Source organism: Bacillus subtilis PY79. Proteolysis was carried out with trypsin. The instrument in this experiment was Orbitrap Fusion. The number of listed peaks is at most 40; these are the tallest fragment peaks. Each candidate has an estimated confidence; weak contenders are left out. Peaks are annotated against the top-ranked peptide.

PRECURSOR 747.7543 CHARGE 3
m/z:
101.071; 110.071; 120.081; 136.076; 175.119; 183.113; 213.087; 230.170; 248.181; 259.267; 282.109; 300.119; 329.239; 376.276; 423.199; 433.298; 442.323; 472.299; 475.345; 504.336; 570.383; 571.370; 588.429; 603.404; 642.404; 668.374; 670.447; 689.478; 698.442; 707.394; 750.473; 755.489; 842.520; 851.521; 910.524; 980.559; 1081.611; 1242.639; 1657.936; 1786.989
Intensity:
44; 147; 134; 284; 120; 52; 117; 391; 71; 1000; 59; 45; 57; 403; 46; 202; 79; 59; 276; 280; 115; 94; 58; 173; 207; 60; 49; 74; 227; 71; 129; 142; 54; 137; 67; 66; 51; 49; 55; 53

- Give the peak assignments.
  376.276  y1 +K[+229.1629]
475.345  y2 +V
588.429  y3 +I
689.478  y4 +T
472.299  b2 +[+229.1629]-EI
571.370  b3 +V
642.404  b4 +A
755.489  b5 +I
842.520  b6 +S
1242.639  b10-18
136.076  Imm-Y
230.170  whole tag

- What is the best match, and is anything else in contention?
  [+229.1629]-EIVAISSEDSYETIVK[+229.1629]
Estimated confidence: fairly confident

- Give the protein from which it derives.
  UPF0053 protein YrkA (yrkA, P54428), residues 225 to 240.

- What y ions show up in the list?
  y1, y2, y3 and y4.

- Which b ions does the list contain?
  b2, b3, b4, b5 and b6.

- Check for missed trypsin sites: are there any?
  No missed cleavages.